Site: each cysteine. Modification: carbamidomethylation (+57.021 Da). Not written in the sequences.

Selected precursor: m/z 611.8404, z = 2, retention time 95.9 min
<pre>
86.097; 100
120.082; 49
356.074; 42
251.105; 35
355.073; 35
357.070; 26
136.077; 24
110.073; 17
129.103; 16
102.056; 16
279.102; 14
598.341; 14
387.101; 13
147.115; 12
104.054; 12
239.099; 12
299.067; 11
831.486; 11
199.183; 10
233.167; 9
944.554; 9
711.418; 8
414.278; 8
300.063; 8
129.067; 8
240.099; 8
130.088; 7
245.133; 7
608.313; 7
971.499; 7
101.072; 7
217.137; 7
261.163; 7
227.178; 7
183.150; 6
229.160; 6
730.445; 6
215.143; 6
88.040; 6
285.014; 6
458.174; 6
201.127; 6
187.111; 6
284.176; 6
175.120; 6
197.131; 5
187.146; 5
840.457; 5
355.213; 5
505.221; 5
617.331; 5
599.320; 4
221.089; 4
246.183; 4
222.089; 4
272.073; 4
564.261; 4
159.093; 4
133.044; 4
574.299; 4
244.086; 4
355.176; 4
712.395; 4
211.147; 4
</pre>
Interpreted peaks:
| m/z | ion |
|---|---|
| 147.115 | y1 +K |
| 246.183 | y2 +V |
| 730.445 | y6 |
| 831.486 | y7 +T |
| 944.554 | y8 +L |
| 279.102 | b2 +DY |
| 129.103 | y1-H2O |
| 130.088 | y1-NH3 |
| 229.160 | y2-NH3 |
| 88.040 | a1 |
| 251.105 | a2 |
| 86.097 | L/I immonium |
| 102.056 | E immonium |
| 136.077 | Y immonium |
Matches: {"DYLTIEELVK": "likely"}

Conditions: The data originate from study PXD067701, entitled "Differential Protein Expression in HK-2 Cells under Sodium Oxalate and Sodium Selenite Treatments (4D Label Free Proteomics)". Sample: Homo sapiens. The sample: strain: HK-2; material: cells; treatment: sodium oxalate. The proteins had been digested by trypsin. Setup: Q Exactive, HCD.